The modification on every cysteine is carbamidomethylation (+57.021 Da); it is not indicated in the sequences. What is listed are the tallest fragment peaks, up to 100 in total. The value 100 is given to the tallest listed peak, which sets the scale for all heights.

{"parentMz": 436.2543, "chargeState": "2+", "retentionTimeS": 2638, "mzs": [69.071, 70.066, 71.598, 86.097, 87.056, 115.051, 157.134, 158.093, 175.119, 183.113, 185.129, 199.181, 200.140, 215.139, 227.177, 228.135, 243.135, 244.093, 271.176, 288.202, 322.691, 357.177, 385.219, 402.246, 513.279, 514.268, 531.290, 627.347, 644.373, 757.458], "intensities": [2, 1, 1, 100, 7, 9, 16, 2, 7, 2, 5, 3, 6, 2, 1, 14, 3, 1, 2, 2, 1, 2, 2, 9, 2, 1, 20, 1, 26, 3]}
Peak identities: 86.097 imm. L/I | 87.056 a1+ | 115.051 b1+ | 158.093 y1-NH3+ | 175.119 y1+ | 199.181 internal IL-CO | 200.140 a2+ | 215.139 internal LE-CO | 227.177 internal IL | 228.135 b2+ | 243.135 internal LE | 244.093 internal EN | 271.176 y2-NH3+ | 288.202 y2+ | 322.691 y5++ | 357.177 internal LEN | 385.219 y3-NH3+ | 402.246 y3+ | 513.279 y4-H2O+ | 514.268 y4-NH3+ | 531.290 y4+ | 627.347 y5-NH3+ | 644.373 y5+ | 757.458 y6+
Hits: {"[Carbamyl]-AILENLR": "90%"}
Formula: C37H66N12O12
Monoisotopic mass: 870.4923 Da
Explained intensity: 90%
Backbone bonds with an ion: 6 of 6
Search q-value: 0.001
Measured neutral mass: 870.494 Da
Residues the ladder does not order: none

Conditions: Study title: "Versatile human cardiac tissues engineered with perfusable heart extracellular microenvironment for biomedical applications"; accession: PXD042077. Sample species: Sus scrofa domesticus. Conditions of this sample: material: decellularized heart extracellular matrix hydrogel. Proteolysis was carried out with trypsin. Spectra from Q Exactive HF, fragmentation method HCD.